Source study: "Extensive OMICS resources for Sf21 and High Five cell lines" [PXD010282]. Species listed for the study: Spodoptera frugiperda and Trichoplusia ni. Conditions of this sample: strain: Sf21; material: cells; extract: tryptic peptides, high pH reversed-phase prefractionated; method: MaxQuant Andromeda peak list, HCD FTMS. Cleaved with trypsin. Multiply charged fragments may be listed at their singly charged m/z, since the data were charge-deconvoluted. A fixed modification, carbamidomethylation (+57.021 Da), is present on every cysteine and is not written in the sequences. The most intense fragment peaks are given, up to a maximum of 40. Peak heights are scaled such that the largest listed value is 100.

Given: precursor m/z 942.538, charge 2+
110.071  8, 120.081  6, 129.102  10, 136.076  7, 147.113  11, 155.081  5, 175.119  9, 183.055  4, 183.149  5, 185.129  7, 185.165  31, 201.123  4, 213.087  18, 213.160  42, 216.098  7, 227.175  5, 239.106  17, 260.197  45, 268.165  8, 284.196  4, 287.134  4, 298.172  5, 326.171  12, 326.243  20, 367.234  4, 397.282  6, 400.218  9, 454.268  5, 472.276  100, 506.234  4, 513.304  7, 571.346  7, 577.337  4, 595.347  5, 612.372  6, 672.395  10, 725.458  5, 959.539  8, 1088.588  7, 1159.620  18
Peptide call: VILATNIAESSITVPDIK
Reliability: 99%
Not ruled out: none found
Modifications: none
Formula: C84H146N20O28
Monoisotopic mass: 1883.0615 Da
Intensity explained: 80%
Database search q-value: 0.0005
Peak labels: 472.276 -> y4; 260.197 -> y2; 213.160 -> b2; 185.165 -> a2; 326.243 -> b3; 1159.620 -> y11; 213.087 -> int PD; 326.171 -> int PDI; 147.113 -> y1; 129.102 -> y1-H2O; 672.395 -> y6; 400.218 -> int LATN; 959.539 -> y9; 571.346 -> y5; 185.129 -> int LA; 1088.588 -> y10; 216.098 -> int TN; 397.282 -> b4; 612.372 -> b6; 595.347 -> b6-NH3; 227.175 -> int IL; 725.458 -> b7; 454.268 -> y4-H2O; 201.123 -> int SI; 287.134 -> int ATN